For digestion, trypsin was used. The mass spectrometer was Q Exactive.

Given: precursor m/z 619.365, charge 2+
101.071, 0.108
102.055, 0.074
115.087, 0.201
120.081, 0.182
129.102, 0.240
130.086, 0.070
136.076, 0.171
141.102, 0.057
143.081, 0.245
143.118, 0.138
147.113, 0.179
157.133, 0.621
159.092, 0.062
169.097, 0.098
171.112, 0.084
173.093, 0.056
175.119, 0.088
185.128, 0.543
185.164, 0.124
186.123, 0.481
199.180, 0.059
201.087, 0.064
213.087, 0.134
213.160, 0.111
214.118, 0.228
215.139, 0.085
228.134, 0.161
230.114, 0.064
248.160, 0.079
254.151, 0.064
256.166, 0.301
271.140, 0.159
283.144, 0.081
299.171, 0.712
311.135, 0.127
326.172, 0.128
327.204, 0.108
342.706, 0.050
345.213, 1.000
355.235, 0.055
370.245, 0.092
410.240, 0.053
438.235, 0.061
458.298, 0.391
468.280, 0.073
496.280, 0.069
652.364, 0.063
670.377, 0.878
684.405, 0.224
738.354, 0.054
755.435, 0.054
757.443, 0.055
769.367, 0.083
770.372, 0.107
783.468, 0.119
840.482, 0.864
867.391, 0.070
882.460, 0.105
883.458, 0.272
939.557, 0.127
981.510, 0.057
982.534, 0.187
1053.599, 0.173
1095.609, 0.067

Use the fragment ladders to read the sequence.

Precursor: m/z 619.365; charge: 2+; neutral mass: 1236.715 Da.

y series, C-terminal end first, starting from the mass of water plus a proton (19.018):
y1 147.113: +128.095 = K
y2 248.160: +101.047 = T
y3 345.213: +97.053 = P
y4 458.298: +113.085 = L/I
y6 670.377: +212.079 = a mass that would fit D + P
y7 783.468: +113.091 = L/I
y8 840.482: +57.014 = G
y9 939.557: +99.075 = V
y10 1053.599: +114.042 = N
Beyond the last y ion, up to the whole peptide (MH+): 184.12 = a mass that would fit A + L/I

Take a proton (1.007) as the start and read the b series from the N-terminus:
b2 185.128: +184.121 = a mass that would fit A + L/I
b3 299.171: +114.043 = N

Result: [184.121]NVGL[212.079]LPTK, incomplete where a mass is shown. Any L could be I.

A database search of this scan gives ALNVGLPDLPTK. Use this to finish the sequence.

AL accounts for the 184.121 gap (calc. 184.121).
PD accounts for the 212.079 gap (calc. 212.080).
Total: 1236.708 Da calculated, 1236.715 Da from the precursor.

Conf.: 90%
Assignments: y1 = 147.11 | y2 = 248.16 | y3 = 345.21 | y4 = 458.30 | y6 = 670.38 | y7 = 783.47 | y8 = 840.48 | y9 = 939.56 | y10 = 1053.60 | b2 = 185.13 | b3 = 299.17 | y1-H2O = 129.10 | y1-NH3 = 130.09 | y3-H2O = 327.20 | y6-H2O = 652.36 | b5-NH3 = 438.24 | a2 = 157.13 | int. GL-CO = 143.12 | int. GL = 171.11 | int. NV-CO = 186.12 | int. PD = 213.09 | int. NV = 214.12 | int. LN = 228.13 | int. NVG = 271.14 | int. LPD = 326.17